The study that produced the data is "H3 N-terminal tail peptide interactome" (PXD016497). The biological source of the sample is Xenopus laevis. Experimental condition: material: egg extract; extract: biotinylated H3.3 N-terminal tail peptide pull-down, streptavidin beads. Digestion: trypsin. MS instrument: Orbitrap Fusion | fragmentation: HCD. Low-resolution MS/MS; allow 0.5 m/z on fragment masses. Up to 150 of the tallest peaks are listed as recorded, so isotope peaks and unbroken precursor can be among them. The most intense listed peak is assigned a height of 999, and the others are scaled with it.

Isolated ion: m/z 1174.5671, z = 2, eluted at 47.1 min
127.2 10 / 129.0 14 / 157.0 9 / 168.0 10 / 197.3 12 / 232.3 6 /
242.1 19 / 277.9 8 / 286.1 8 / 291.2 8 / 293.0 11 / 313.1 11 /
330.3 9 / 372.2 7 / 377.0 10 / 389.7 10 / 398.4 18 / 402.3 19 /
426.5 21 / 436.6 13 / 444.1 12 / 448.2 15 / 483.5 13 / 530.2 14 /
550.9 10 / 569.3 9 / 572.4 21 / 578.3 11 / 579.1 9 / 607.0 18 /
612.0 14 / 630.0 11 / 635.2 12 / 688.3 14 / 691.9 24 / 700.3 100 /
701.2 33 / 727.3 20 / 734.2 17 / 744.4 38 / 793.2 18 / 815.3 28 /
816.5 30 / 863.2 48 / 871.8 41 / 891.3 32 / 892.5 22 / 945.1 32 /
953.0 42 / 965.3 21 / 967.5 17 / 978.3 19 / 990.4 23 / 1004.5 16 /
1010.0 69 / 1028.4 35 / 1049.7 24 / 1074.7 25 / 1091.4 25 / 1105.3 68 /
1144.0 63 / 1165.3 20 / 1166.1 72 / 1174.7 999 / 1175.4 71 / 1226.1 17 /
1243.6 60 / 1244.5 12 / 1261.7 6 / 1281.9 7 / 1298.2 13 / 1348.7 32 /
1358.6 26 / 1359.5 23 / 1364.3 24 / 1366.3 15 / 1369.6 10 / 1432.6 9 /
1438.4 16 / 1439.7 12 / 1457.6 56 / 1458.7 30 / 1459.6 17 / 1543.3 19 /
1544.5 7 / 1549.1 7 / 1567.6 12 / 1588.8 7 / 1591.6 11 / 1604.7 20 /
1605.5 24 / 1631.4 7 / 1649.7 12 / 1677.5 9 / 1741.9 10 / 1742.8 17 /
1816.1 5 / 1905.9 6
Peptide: SLENYHFVDENGKDQGINIR [very high, 99%]
Molecular formula: C101H154N30O35 | Monoisotopic mass: 2347.1193 Da | Bonds covered: 12 of 19 | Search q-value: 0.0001 | Precursor neutral mass: 2347.120 Da
Fragment matches: 402.3 y3, 572.4 y5, 700.3 y6, 815.3 y7, 1243.6 y11, 1358.6 y12, 1457.6 y13, 1604.7 y14, 1741.9 y15, 871.8 y15²⁺, 953.0 y16²⁺, 1010.0 y17²⁺, 1074.7 y18²⁺, 444.1 b4, 744.4 b6, 891.3 b7, 990.4 b8, 1105.3 b9, 157.0 y1-H2O, 313.1 b3-NH3, 727.3 b6-NH3, 1165.3 p-H2O²⁺, 701.2 y6 iso1, 1244.5 y11 iso1, 1359.5 y12 iso1, 1458.7 y13 iso1, 1605.5 y14 iso1